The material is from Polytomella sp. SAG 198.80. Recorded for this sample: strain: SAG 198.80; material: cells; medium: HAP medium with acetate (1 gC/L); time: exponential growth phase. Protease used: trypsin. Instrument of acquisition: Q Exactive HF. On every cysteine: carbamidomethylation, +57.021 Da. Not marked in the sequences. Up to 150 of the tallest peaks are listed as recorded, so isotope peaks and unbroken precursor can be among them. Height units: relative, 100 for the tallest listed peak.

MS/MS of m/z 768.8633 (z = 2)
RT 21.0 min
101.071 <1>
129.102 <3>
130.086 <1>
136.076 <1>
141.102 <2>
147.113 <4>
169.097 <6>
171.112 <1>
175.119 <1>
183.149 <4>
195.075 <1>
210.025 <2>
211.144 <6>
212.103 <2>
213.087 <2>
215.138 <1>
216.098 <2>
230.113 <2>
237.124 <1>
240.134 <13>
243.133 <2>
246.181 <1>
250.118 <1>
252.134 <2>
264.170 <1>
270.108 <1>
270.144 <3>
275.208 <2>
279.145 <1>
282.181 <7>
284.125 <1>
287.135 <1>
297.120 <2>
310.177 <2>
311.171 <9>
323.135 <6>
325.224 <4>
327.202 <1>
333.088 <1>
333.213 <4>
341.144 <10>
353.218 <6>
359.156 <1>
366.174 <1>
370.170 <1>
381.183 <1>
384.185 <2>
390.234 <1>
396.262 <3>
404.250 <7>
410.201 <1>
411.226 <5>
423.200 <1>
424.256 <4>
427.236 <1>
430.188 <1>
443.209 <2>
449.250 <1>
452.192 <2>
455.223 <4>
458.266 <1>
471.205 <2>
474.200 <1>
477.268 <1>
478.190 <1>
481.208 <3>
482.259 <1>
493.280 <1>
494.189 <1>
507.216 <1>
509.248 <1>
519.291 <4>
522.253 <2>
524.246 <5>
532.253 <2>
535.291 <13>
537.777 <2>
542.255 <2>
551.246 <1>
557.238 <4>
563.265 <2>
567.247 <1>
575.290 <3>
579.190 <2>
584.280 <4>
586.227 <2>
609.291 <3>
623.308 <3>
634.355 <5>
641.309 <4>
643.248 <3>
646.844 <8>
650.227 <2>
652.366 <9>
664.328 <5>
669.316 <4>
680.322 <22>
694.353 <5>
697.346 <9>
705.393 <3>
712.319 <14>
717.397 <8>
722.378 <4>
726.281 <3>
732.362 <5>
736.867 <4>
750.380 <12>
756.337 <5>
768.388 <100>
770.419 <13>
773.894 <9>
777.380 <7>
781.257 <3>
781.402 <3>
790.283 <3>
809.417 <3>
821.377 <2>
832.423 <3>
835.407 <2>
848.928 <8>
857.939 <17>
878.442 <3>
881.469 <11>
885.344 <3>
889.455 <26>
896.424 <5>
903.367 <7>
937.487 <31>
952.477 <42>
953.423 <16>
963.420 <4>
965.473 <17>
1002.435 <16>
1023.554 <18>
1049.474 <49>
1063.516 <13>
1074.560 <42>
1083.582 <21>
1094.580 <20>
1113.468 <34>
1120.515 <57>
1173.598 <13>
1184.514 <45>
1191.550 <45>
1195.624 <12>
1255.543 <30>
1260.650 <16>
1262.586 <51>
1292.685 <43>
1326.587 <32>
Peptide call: LPAAACGDM(+15.99)VMASVK [confident]
Modifications: oxidation on M9; Formula: C63H109N17O21S3; Calculated mass: 1535.7146 Da; Explained intensity: 43%; Bond coverage: 14 of 14; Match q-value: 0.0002; Observed mass: 1535.712 Da; Order taken from the database: none
Ion assignments: 1120.515 is y11-CH4SO+, 1262.586 is y13-CH4SO+, 1049.474 is y10-CH4SO+, 1184.514 is y11+, 1191.550 is y12-CH4SO+, 1113.468 is y10+, 1326.587 is y13+, 1255.543 is y12+, 680.322 is y14-CH4SO++, 1002.435 is b10+, 712.319 is y14++, 535.291 is y5+, 240.134 is int(PAA), 311.171 is int(PAAA), 717.397 is y7-CH4SO+, 282.181 is b3+, 903.367 is b9+, 404.250 is y4+, 353.218 is b4+, 211.144 is b2+, 756.337 is b8+, 634.355 is y6+, 896.424 is y8+, 736.867 is parent-CH4SO++, 557.238 is y10++, 333.213 is y3+, 641.309 is b7+, 147.113 is y1+, 424.256 is b5+, 584.280 is b6+, 183.149 is a2+, 325.224 is a4+, 129.102 is y1-H2O+, 832.423 is y8-CH4SO+, 885.344 is b9-H2O+, 781.402 is y7+, 396.262 is a5+, 471.205 is int(PAAAC), 130.086 is y1-NH3+, 246.181 is y2+, 333.088 is int(CGD), 264.170 is b3-H2O+